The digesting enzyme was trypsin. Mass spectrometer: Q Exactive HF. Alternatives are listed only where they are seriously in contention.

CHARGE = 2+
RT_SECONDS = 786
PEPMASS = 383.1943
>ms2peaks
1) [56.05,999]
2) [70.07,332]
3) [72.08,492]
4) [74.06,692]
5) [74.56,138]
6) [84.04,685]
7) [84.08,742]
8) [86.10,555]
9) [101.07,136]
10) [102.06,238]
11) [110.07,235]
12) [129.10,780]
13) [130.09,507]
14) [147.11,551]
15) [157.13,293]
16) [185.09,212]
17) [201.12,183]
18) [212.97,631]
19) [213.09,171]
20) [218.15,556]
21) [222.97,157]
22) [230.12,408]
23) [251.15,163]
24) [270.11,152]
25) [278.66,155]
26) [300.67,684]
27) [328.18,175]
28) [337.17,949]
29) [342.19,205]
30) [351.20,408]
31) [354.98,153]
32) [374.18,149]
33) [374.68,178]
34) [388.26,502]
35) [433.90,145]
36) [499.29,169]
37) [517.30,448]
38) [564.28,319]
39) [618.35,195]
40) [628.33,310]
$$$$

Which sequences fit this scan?
M[+15.9949]TEGLAK (confidence 99%)

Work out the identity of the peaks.
74.06 [T immonium] | 84.04 [E-H2O immonium] | 84.08 [K-NH3 immonium] | 86.10 [L/I immonium] | 102.06 [E immonium] | 129.10 [y1-H2O] | 130.09 [y1-NH3] | 147.11 [y1] | 185.09 [b2-CH4SO] | 201.12 [y2-NH3] | 218.15 [y2] | 300.67 [y6-H2O^2] | 351.20 [precursor-CH4SO^2] | 374.18 [precursor-H2O^2] | 374.68 [precursor-NH3^2] | 388.26 [y4] | 499.29 [y5-H2O] | 517.30 [y5] | 618.35 [y6]

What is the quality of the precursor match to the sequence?
The calculated m/z comes out at 383.1942, for an error of +0.3 ppm.

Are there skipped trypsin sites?
None were missed.

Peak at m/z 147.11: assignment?
mz=147.11; ion=y1; description=the last residue (K), charge 1+